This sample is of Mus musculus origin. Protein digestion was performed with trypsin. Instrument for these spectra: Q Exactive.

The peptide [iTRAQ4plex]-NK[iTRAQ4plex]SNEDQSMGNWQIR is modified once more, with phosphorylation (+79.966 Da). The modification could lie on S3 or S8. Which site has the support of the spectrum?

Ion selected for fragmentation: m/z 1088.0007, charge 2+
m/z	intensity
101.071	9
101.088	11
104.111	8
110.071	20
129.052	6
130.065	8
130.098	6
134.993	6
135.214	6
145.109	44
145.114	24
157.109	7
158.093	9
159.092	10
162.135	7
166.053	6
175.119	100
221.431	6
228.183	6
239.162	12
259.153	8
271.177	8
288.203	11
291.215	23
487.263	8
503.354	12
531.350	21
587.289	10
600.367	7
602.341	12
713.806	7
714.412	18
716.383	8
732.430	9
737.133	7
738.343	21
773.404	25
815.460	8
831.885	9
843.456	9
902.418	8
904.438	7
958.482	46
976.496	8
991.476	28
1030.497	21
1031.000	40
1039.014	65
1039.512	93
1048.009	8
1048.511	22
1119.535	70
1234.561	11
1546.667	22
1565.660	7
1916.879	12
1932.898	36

Looking at y8 at 991.476, y9 at 1119.535 and y10 at 1234.561, the match is with S3, not with S8. The peptide is [iTRAQ4plex]-NK[iTRAQ4plex]S[Phospho]NEDQSMGNWQIR; the site is S3.

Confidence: 0.99
Assigned peaks:
| m/z | ion |
|---|---|
| 101.071 | immonium Q |
| 145.109 | tag ion |
| 157.109 | y1-18 |
| 158.093 | y1-17 |
| 159.092 | immonium W |
| 175.119 | y1 |
| 259.153 | b1 |
| 271.177 | y2-17 |
| 288.203 | y2 |
| 503.354 | a2 |
| 531.350 | b2 |
| 587.289 | b8-98(2+) |
| 600.367 | b3-98 |
| 602.341 | y4 |
| 714.412 | b4-98 |
| 716.383 | y5 |
| 738.343 | b11-98(2+) |
| 773.404 | y6 |
| 843.456 | b5-98 |
| 904.438 | y7 |
| 958.482 | b6-98 |
| 991.476 | y8 |
| 1039.014 | precursor-98(2+) |
| 1039.512 | precursor-98(2+) 13C |
| 1119.535 | y9 |
| 1234.561 | y10 |
| 1546.667 | y13-98 |